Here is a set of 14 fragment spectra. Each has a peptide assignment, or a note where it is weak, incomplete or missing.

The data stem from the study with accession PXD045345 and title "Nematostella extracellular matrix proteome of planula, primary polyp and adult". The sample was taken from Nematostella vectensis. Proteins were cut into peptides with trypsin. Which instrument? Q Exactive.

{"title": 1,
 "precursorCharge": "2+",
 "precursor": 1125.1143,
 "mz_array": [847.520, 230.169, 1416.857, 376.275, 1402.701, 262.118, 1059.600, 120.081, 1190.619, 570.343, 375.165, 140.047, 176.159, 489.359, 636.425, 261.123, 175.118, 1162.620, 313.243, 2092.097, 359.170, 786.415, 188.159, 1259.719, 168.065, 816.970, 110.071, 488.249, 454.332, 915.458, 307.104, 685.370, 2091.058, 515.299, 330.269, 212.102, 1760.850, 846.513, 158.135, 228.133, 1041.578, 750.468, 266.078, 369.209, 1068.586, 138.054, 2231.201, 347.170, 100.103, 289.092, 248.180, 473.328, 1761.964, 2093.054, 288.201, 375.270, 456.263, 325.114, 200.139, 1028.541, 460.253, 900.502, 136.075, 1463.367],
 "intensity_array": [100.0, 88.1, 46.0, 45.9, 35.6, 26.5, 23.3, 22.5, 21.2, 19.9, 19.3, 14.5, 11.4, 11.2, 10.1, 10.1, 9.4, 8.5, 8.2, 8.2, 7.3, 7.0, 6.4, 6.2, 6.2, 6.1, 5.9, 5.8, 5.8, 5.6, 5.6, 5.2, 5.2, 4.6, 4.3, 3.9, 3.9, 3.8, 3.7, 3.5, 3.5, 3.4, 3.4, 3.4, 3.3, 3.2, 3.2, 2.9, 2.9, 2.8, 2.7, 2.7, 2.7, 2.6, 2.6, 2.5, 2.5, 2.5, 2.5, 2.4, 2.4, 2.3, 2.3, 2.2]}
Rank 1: (ac)-AFNIETDK(tmt)PDPNFIK(tmt) (prob. 0.99)
Fragment ions: 376.275 = y1 +K(tmt), 489.359 = y2 +I, 636.425 = y3 +F, 750.468 = y4 +N, 847.520 = y5 +P, 1059.600 = y7 +PD, 1416.857 = y8 +K(tmt), 816.970 = y10^2+ +TD, 1761.964 = y11 +E, 1068.586 = y14^2+ +FNI, 261.123 = b2 +(ac)-AF, 375.165 = b3 +N, 488.249 = b4 +I, 1190.619 = b8, 1402.701 = b10 +PD, 1760.850 = b13 +PNF, 347.170 = a3, 460.253 = a4, 1162.620 = a8, 200.139 = internal NI-CO, 212.102 = internal PN, 228.133 = internal NI, 262.118 = internal FN, 359.170 = internal PNF, 570.343 = internal DK(tmt)P, 685.370 = internal DK(tmt)PD, 120.081 = immonium F, 230.169 = tag ion

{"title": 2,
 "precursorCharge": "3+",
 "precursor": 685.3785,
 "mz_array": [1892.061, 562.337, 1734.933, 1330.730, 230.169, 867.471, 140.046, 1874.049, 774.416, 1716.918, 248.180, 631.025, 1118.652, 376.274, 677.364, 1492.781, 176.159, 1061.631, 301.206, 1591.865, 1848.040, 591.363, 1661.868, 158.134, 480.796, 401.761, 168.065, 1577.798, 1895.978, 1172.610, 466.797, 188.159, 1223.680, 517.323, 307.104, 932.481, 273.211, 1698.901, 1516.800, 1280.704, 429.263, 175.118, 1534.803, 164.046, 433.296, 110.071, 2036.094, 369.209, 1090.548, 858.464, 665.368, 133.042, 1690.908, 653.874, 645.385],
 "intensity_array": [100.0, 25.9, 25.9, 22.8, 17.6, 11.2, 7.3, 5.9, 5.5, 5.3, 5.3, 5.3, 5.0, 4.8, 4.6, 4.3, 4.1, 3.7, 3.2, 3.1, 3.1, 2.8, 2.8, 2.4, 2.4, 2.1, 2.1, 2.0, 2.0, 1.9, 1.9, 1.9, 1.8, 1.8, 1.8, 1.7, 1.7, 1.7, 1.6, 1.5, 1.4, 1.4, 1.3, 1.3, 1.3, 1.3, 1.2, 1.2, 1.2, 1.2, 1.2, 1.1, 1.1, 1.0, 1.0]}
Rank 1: unknown

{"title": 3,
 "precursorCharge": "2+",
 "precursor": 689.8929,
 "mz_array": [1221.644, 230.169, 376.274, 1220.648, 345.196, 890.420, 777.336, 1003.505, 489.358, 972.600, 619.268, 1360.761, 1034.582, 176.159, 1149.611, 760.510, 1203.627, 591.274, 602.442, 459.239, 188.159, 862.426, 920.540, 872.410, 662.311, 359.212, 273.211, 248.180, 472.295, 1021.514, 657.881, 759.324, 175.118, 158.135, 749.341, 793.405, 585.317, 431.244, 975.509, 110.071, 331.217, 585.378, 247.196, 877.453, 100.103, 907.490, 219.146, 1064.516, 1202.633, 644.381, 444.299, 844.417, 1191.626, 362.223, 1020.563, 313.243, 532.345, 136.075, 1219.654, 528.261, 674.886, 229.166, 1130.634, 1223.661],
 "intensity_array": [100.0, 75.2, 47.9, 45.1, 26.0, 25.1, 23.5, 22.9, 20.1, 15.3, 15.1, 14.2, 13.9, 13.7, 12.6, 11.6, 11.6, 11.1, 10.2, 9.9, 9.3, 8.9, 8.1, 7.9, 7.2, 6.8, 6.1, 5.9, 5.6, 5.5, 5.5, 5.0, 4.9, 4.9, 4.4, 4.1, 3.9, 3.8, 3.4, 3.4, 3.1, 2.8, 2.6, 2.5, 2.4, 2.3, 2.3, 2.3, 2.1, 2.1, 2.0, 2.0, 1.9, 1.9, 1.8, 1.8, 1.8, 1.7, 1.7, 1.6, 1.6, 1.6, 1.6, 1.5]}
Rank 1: (tmt)-DNC(cam)ASLLK(tmt) (prob. 0.90)
Fragment ions: 376.274 = y1 +K(tmt), 489.358 = y2 +L, 602.442 = y3 +L, 760.510 = y5 +AS, 920.540 = y6 +C(cam), 1034.582 = y7 +N, 345.196 = b1 +(tmt)-D, 459.239 = b2 +N, 619.268 = b3 +C(cam), 777.336 = b5 +AS, 890.420 = b6 +L, 1003.505 = b7 +L, 759.324 = b5-H2O, 872.410 = b6-H2O, 431.244 = a2, 591.274 = a3, 749.341 = a5, 862.426 = a6, 975.509 = a7, 230.169 = tag ion

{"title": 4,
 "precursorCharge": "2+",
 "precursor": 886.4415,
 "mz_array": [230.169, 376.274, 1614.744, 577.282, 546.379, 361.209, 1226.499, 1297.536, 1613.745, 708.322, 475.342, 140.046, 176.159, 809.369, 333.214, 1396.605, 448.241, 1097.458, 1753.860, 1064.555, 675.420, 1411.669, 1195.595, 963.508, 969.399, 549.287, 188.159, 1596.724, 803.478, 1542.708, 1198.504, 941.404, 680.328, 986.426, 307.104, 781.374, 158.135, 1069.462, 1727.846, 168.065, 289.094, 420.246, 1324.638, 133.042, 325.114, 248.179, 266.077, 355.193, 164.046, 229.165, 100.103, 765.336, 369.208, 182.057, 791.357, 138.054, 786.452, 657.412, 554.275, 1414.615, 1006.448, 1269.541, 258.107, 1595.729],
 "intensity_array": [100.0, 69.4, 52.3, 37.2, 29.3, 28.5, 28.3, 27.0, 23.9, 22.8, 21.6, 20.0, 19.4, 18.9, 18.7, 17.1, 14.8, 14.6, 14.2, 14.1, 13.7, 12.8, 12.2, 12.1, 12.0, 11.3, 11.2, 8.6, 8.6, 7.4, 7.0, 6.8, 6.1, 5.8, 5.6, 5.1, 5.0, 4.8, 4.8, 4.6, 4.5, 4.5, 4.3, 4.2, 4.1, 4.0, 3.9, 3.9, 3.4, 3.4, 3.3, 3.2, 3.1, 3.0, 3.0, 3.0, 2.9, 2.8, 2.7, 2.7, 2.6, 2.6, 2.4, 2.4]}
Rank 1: (tmt)-MSEMTC(cam)QEAVK(tmt) (prob. 0.99)
Fragment ions: 376.274 = y1 +K(tmt), 475.342 = y2 +V, 546.379 = y3 +A, 675.420 = y4 +E, 803.478 = y5 +Q, 963.508 = y6 +C(cam), 1064.555 = y7 +T, 1195.595 = y8 +M, 1324.638 = y9 +E, 1411.669 = y10 +S, 361.209 = b1 +(tmt)-M, 448.241 = b2 +S, 577.282 = b3 +E, 708.322 = b4 +M, 809.369 = b5 +T, 969.399 = b6 +C(cam), 1097.458 = b7 +Q, 1226.499 = b8 +E, 1297.536 = b9 +A, 1396.605 = b10 +V, 657.412 = y4-H2O, 786.452 = y5-NH3, 791.357 = b5-H2O, 333.214 = a1, 420.246 = a2, 549.287 = a3, 680.328 = a4, 781.374 = a5, 941.404 = a6, 1069.462 = a7, 1198.504 = a8, 1269.541 = a9, 258.107 = internal QE, 289.094 = internal C(cam)Q, 133.042 = immonium C(cam), 230.169 = tag ion

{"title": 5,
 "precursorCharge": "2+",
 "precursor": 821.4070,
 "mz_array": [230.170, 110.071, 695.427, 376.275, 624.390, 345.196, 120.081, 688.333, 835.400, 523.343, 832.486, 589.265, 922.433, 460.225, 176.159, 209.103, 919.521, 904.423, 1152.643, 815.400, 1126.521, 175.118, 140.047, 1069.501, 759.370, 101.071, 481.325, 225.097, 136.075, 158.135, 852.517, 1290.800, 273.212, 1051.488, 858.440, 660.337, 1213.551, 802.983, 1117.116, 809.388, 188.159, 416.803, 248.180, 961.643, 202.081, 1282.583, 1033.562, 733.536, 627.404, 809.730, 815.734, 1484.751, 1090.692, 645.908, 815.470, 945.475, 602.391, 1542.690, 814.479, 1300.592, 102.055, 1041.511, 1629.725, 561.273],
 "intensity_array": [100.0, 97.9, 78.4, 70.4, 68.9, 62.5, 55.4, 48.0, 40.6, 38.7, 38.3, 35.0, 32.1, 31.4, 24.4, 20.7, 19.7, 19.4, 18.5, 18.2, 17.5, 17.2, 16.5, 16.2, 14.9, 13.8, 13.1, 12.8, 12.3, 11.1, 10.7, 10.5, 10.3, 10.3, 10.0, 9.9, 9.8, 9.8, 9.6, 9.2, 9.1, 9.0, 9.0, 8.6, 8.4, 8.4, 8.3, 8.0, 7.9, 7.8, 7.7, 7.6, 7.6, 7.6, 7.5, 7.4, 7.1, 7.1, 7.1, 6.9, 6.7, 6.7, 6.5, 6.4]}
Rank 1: not identified

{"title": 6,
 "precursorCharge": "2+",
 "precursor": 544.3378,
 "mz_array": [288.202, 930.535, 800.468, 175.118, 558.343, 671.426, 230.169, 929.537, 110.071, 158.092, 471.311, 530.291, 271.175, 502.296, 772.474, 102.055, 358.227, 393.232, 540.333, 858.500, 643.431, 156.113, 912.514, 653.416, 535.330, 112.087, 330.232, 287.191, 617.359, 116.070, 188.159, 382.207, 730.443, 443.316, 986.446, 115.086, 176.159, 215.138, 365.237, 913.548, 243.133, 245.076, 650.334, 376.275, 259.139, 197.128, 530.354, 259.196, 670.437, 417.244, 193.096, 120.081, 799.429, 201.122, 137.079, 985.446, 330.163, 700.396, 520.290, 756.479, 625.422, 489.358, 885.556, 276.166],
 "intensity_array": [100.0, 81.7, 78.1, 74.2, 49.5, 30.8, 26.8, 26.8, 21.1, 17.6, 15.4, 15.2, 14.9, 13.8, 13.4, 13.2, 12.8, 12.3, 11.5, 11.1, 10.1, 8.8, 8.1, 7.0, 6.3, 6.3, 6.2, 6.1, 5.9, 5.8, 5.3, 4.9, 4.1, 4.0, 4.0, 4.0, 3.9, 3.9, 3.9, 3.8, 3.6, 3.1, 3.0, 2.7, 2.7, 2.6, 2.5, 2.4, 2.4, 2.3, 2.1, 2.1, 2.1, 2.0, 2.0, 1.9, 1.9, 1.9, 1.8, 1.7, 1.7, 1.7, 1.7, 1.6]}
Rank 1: (tmt)-GALSIEIR (prob. 0.90)
Fragment ions: 175.118 = y1 +R, 288.202 = y2 +I, 417.244 = y3 +E, 617.359 = y5 +SI, 730.443 = y6 +L, 287.191 = b1 +(tmt)-G, 358.227 = b2 +A, 471.311 = b3 +L, 558.343 = b4 +S, 671.426 = b5 +I, 800.468 = b6 +E, 913.548 = b7 +I, 158.092 = y1-NH3, 271.175 = y2-NH3, 540.333 = b4-H2O, 653.416 = b5-H2O, 259.196 = a1, 330.232 = a2, 443.316 = a3, 643.431 = a5, 772.474 = a6, 885.556 = a7, 535.330 = prec-H2O^2+, 201.122 = internal LS, 215.138 = internal IE-CO, 243.133 = internal IE, 330.163 = internal SIE, 102.055 = immonium E, 112.087 = immonium R-NH3, 230.169 = tag ion

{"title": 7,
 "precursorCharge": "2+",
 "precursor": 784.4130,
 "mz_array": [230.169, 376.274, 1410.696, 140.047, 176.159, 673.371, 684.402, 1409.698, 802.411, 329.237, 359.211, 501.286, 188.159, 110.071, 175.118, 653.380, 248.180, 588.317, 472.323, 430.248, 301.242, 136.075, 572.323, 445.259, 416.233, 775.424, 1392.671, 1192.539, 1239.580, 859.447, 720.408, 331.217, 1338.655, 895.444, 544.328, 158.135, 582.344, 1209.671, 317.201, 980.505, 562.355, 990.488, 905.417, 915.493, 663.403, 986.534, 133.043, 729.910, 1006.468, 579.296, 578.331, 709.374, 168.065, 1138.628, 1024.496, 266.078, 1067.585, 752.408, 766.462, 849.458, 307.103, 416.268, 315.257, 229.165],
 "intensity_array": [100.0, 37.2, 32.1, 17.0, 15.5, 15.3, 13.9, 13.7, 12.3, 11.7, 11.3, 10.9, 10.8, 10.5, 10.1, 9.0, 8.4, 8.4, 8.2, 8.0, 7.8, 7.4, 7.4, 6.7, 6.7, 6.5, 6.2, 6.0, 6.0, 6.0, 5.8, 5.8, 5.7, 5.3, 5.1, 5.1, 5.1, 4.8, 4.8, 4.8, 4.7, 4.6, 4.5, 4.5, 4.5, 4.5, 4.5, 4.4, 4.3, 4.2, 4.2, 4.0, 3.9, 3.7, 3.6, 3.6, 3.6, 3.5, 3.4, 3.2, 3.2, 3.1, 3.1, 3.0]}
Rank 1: (tmt)-SQVEWMSDK(tmt) (prob. 0.90)
Fragment ions: 376.274 = y1 +K(tmt), 578.331 = y3 +SD, 709.374 = y4 +M, 895.444 = y5 +W, 1024.496 = y6 +E, 317.201 = b1 +(tmt)-S, 445.259 = b2 +Q, 544.328 = b3 +V, 673.371 = b4 +E, 859.447 = b5 +W, 990.488 = b6 +M, 1192.539 = b8 +SD, 230.169 = tag ion

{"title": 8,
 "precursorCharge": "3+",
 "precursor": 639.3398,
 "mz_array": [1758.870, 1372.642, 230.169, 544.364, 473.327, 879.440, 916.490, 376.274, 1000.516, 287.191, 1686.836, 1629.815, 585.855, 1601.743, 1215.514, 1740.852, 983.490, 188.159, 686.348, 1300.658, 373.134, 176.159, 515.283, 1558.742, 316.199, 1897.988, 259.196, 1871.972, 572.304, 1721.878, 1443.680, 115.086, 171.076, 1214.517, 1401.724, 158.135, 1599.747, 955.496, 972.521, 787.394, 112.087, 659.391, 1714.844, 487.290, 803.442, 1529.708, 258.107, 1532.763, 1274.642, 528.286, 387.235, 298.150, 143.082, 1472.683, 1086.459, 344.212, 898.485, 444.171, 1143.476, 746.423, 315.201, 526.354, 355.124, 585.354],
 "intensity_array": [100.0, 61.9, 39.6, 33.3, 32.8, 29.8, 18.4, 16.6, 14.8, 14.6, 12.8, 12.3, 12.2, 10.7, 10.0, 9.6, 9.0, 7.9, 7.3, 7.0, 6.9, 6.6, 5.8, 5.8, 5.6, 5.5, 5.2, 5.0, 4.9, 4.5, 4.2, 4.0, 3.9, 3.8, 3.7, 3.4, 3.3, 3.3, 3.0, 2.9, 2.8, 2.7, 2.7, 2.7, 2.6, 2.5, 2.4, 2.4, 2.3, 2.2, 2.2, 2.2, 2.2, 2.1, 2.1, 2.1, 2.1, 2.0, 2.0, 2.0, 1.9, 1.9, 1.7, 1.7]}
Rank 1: (tmt)-GPMGNTGRP(ox)GSDAPK(tmt) (prob. 0.95)
Fragment ions: 376.274 = y1 +K(tmt), 473.327 = y2 +P, 544.364 = y3 +A, 659.391 = y4 +D, 746.423 = y5 +S, 803.442 = y6 +G, 916.490 = y7 +P(ox), 1401.724 = y12, 1532.763 = y13 +M, 1629.815 = y14 +P, 287.191 = b1 +(tmt)-G, 515.283 = b3 +PM, 572.304 = b4 +G, 686.348 = b5 +N, 787.394 = b6 +T, 1000.516 = b8 +GR, 1372.642 = b12, 1443.680 = b13 +A, 526.354 = y3-H2O, 898.485 = y7-H2O, 528.286 = y8-NH3^2+, 983.490 = b8-NH3, 259.196 = a1, 487.290 = a3, 972.521 = a8, 143.082 = internal P(ox)G-CO, 171.076 = internal P(ox)G, 258.107 = internal P(ox)GS, 373.134 = internal P(ox)GSD, 444.171 = internal P(ox)GSDA, 112.087 = immonium R-NH3, 230.169 = tag ion

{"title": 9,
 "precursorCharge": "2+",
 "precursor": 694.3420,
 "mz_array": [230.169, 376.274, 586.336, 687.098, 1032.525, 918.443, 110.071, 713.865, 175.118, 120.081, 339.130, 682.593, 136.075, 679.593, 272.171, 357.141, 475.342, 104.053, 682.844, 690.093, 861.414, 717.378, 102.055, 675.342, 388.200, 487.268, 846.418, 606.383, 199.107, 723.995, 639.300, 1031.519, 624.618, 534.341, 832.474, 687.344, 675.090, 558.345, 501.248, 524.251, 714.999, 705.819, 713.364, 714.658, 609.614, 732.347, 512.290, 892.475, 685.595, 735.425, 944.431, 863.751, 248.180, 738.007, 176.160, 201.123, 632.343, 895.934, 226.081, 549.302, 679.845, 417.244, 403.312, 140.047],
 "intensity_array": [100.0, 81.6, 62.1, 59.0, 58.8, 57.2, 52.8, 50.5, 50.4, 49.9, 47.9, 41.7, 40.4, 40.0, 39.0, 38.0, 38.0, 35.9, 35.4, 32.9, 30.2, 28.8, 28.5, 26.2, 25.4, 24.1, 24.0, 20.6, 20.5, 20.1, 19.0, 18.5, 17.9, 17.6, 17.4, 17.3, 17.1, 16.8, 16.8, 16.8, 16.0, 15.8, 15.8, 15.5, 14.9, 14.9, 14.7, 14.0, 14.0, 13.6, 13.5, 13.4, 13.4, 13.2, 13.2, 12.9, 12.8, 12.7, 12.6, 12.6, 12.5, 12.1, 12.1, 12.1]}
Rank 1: no reliable match

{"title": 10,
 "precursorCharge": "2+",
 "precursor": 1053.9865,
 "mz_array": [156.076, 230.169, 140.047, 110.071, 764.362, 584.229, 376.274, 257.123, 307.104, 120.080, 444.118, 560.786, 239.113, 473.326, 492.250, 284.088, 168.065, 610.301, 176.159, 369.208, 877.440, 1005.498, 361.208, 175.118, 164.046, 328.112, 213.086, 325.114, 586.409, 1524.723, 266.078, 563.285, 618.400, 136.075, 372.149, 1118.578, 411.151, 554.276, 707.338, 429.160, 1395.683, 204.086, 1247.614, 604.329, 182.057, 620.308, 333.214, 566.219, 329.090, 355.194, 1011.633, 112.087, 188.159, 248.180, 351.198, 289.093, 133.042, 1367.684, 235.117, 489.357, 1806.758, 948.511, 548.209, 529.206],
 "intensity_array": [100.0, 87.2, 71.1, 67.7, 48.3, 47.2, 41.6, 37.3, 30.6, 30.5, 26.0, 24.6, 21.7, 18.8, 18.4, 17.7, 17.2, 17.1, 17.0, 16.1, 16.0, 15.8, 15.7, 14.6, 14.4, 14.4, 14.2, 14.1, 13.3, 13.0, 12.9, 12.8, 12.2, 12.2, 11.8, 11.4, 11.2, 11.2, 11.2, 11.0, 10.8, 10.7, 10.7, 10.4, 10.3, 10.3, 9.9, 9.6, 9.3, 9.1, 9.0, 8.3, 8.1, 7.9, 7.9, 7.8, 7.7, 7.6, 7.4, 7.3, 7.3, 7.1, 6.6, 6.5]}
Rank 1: (tmt)-MMAGSGLQLEFEPDDTH (prob. 0.99)
Fragment ions: 156.076 = y1 +H, 257.123 = y2 +T, 372.149 = y3 +D, 584.229 = y5 +PD, 361.208 = b1 +(tmt)-M, 492.250 = b2 +M, 563.285 = b3 +A, 620.308 = b4 +G, 707.338 = b5 +S, 764.362 = b6 +G, 877.440 = b7 +L, 1005.498 = b8 +Q, 1118.578 = b9 +L, 1247.614 = b10 +E, 239.113 = y2-H2O, 566.219 = y5-H2O, 333.214 = a1, 213.086 = internal PD, 328.112 = internal PDD, 429.160 = internal PDDT, 110.071 = immonium H, 120.080 = immonium F, 230.169 = tag ion

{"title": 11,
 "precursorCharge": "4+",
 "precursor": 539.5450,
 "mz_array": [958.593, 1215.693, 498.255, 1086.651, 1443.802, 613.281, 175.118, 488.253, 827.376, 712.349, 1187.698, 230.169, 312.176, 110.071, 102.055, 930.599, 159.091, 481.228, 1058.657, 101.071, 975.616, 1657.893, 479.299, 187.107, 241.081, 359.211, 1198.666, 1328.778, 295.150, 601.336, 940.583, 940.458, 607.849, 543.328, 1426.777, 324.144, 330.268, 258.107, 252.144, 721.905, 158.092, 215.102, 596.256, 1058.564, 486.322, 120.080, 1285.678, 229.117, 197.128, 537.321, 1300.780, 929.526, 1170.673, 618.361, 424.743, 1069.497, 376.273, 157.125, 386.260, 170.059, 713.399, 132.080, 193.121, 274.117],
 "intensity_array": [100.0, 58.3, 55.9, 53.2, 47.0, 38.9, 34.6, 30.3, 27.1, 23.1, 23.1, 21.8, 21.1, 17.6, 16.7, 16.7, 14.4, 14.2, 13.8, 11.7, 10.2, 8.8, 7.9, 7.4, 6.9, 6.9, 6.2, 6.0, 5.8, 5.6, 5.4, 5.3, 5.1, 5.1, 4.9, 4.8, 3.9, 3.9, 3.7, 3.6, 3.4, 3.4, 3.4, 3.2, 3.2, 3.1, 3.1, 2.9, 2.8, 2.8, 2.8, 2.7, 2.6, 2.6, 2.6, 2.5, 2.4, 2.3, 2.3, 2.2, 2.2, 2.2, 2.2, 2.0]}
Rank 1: unknown

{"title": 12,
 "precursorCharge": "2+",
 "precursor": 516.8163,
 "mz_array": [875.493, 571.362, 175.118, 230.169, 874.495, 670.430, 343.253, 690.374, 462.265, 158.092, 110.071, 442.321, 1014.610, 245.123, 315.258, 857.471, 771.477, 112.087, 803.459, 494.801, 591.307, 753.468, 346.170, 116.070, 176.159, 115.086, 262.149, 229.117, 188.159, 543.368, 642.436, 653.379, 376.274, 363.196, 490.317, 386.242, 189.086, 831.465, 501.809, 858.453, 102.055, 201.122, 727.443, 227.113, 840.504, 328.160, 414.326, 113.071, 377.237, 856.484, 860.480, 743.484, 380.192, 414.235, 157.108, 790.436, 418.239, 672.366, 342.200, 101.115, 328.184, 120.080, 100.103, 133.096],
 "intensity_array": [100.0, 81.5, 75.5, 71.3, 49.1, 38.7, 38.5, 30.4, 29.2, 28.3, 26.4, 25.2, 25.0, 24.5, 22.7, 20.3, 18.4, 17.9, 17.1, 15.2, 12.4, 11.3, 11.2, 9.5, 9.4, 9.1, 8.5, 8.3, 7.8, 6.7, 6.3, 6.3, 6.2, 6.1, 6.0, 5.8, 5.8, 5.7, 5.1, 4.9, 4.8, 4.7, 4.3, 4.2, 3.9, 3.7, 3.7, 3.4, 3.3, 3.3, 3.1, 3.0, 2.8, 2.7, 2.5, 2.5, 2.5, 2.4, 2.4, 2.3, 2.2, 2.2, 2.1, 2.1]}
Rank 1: (tmt)-LVEVTSR (prob. 0.95)
Fragment ions: 175.118 = y1 +R, 262.149 = y2 +S, 363.196 = y3 +T, 462.265 = y4 +V, 591.307 = y5 +E, 690.374 = y6 +V, 343.253 = b1 +(tmt)-L, 442.321 = b2 +V, 571.362 = b3 +E, 670.430 = b4 +V, 771.477 = b5 +T, 157.108 = y1-H2O, 158.092 = y1-NH3, 245.123 = y2-NH3, 346.170 = y3-NH3, 672.366 = y6-H2O, 753.468 = b5-H2O, 840.504 = b6-H2O, 315.258 = a1, 414.326 = a2, 543.368 = a3, 642.436 = a4, 743.484 = a5, 189.086 = internal TS, 201.122 = internal VT, 229.117 = internal VE, 328.184 = internal VEV, 102.055 = immonium E, 112.087 = immonium R-NH3, 230.169 = tag ion

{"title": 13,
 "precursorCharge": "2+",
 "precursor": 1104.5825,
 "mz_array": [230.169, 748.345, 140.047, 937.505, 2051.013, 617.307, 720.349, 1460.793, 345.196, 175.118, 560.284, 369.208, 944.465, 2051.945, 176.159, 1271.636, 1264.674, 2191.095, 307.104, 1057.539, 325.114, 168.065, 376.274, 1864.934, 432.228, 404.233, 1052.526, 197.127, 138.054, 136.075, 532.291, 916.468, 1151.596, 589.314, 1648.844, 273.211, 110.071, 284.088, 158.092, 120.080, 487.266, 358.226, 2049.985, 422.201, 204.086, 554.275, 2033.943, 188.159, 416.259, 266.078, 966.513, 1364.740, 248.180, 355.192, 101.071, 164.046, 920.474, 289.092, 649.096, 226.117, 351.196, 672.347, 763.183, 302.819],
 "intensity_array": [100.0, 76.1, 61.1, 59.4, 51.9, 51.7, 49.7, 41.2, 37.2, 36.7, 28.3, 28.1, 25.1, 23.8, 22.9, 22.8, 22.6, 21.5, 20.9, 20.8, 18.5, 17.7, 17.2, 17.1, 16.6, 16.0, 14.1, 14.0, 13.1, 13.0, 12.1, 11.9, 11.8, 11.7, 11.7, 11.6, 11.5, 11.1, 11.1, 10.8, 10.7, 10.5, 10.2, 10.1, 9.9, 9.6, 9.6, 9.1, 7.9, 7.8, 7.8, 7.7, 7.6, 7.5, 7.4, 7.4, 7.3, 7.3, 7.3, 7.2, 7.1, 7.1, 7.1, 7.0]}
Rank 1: (tmt)-DSQGMPVIVDQSVALYTR (prob. 0.99)
Fragment ions: 175.118 = y1 +R, 937.505 = y8, 1052.526 = y9 +D, 1151.596 = y10 +V, 1264.674 = y11 +I, 1460.793 = y13 +PV, 1648.844 = y15 +GM, 345.196 = b1 +(tmt)-D, 432.228 = b2 +S, 560.284 = b3 +Q, 617.307 = b4 +G, 748.345 = b5 +M, 944.465 = b7 +PV, 1057.539 = b8 +I, 1271.636 = b10 +VD, 158.092 = y1-NH3, 422.201 = y3-NH3, 920.474 = y8-NH3, 404.233 = a2, 532.291 = a3, 589.314 = a4, 720.349 = a5, 916.468 = a7, 197.127 = internal PV, 101.071 = immonium Q, 136.075 = immonium Y, 230.169 = tag ion

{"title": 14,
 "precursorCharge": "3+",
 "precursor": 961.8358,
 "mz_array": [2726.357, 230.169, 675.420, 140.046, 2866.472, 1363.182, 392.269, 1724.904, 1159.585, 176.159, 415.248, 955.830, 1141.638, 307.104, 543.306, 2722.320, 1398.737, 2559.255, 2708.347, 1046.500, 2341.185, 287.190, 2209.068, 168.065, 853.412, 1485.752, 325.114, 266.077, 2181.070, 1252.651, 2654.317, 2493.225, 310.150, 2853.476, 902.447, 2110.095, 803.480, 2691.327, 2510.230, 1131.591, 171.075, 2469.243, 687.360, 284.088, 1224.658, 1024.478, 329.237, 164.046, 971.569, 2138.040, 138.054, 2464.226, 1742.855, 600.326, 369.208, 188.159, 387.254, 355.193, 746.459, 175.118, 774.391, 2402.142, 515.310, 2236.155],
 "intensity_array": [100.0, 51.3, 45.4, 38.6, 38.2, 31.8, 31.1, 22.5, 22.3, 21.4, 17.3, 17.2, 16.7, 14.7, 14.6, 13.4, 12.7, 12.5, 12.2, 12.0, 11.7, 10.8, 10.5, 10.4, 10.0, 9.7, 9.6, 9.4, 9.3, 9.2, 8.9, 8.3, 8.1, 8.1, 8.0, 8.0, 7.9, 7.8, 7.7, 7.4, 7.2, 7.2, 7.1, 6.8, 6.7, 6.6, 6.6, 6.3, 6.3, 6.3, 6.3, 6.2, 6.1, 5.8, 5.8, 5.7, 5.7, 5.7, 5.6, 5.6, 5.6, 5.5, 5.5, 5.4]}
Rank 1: not identified